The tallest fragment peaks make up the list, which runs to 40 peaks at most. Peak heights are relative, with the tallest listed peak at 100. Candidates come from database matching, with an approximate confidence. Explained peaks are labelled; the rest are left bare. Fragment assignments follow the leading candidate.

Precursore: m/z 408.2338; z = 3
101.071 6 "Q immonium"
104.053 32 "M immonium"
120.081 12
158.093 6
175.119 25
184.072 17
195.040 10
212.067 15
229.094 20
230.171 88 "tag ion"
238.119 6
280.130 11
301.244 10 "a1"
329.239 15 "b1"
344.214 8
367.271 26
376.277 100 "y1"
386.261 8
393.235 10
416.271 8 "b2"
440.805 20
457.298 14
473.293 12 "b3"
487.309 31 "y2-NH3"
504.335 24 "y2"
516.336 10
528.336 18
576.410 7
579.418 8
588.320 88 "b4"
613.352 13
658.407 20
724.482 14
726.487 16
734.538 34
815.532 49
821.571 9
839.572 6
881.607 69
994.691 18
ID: (+229.16)-VSGDMQK(+229.16)
P(correct): 99%
Next best: -
Molecular formula: C46[13C]8H93N11[15N]2O16S; Monoisotopic mass: 1221.6793 Da; Mass error: +0.2 ppm; Intensity explained: 45%; Backbone bonds with an ion: 6 of 6; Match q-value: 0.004; Source protein: 14 kDa phosphohistidine phosphatase (PHPT1, Q9NRX4); Precursor neutral mass: 1221.680 Da

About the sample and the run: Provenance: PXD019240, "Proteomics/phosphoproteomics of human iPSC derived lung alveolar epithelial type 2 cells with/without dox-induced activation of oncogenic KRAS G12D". The sample analysed here came from Homo sapiens. Sample details: strain: iPSC line with NKX2-1 GFP and SFTPC tdTomato reporters; material: iPSC-derived alveolar epithelial type 2 cells; genotype: doxycycline-inducible KRAS G12D in AAVS1; extract: whole proteome; tmt mix: doxycycline vs vehicle. The peptides result from digestion with trypsin. These spectra were measured on Q Exactive HF-X. The software merged each recognised isotope cluster into one peak at charge 1.